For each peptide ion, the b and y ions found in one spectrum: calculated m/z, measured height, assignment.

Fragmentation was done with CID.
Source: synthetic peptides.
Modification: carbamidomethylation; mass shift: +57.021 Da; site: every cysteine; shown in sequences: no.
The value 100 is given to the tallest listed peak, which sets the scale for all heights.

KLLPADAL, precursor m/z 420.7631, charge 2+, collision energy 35
132.102	9	y1
203.139	7	y2
242.186	9	b2
318.166	2	y3
319.697	1	b6^2
355.270	100	b3
389.203	3	y4
452.323	2	b4
486.256	87	y5
523.360	3	b5
599.340	9	y6
638.387	16	b6
709.424	58	b7

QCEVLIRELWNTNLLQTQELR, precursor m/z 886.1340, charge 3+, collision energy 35
288.203	12	y2
289.096	4	b2
417.246	14	y3
418.139	4	b3
444.251	2	y7^2
500.793	4	y8^2
514.763	2	b8^2
517.208	6	b4
545.304	22	y4
557.814	4	y9^2
571.305	6	b9^2
608.338	4	y10^2
630.292	6	b5
646.352	73	y5
664.345	6	b10^2
665.360	10	y11^2
721.366	10	b11^2
743.376	4	b6
758.399	24	y12^2
771.890	14	b12^2
774.410	100	y6
814.941	4	y13^2
828.912	31	b13^2
887.495	8	y7
899.477	2	b7
941.996	31	b15^2
957.513	33	y15^2
1000.579	35	y8
1006.025	35	b16^2
1014.055	16	y16^2
1028.519	6	b8
1056.549	6	b17^2
1070.597	31	y17^2
1114.621	24	y9
1120.131	33	y18^2
1141.603	22	b9
1185.099	55	b19^2
1215.669	16	y10
1241.642	18	b20^2
1264.668	6	y20^2
1327.683	10	b10
1329.712	18	y11
1441.726	4	b11
1515.791	8	y12

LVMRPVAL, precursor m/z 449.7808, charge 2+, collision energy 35
132.102	3	y1
203.139	7	y2
213.160	32	b2
299.181	2	b5^2
344.200	3	b3
348.715	1	b6^2
384.233	25	b7^2
393.239	3	y7^2
399.260	8	y4
500.301	8	b4
555.361	10	y5
686.402	100	y6
696.423	14	b6
767.460	21	b7
785.470	3	y7

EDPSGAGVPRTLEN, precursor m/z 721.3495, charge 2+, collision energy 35
486.183	2	b5
557.220	14	b6
590.801	10	b12^2
599.315	100	y12^2
614.242	4	b7
632.336	2	y5
655.323	21	b13^2
656.828	2	y13^2
713.310	45	b8
729.389	96	y6
828.457	6	y7
885.479	31	y8
956.516	5	y9
966.464	2	b10
1013.537	6	y10
1100.569	2	y11
1180.596	5	b12
1197.622	1	y12

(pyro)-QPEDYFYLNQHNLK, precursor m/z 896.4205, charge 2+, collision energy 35
260.197	5	y2
338.135	9	b3
374.240	17	y3
433.746	2	y7^2
453.162	67	b4
511.299	14	y4
515.277	10	y8^2
588.812	32	y9^2
616.225	73	b5
639.357	20	y5
670.343	49	y10^2
709.804	5	b11^2
727.857	27	y11^2
753.400	53	y6
763.293	51	b6
766.826	8	b12^2
792.378	8	y12^2
823.368	27	b13^2
840.904	20	y13^2
866.484	100	y7
926.357	20	b7
1029.548	79	y8
1039.441	3	b8
1153.484	3	b9
1176.616	51	y9
1281.542	6	b10
1339.679	8	y10
1418.601	8	b11
1454.706	1	y11
1532.644	7	b12
1645.728	11	b13

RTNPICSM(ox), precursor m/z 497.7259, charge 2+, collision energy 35
166.053	13	y1
235.130	4	b4^2
253.085	57	y2
258.156	5	b2
291.672	2	b5^2
371.687	3	b6^2
372.199	63	b3
413.116	83	y3
415.203	3	b7^2
469.252	7	b4
526.200	3	y4
582.336	100	b5
623.253	59	y5
737.296	6	y6
742.366	96	b6
829.398	22	b7

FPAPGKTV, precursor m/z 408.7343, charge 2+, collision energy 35
219.134	9	y2
245.128	38	b2
251.155	9	y5^2
286.674	20	y6^2
316.166	100	b3
335.200	88	y7^2
347.229	1	y3
350.195	11	b7^2
470.240	1	b5
501.303	75	y5
572.340	65	y6
598.335	24	b6
669.393	12	y7
699.382	5	b7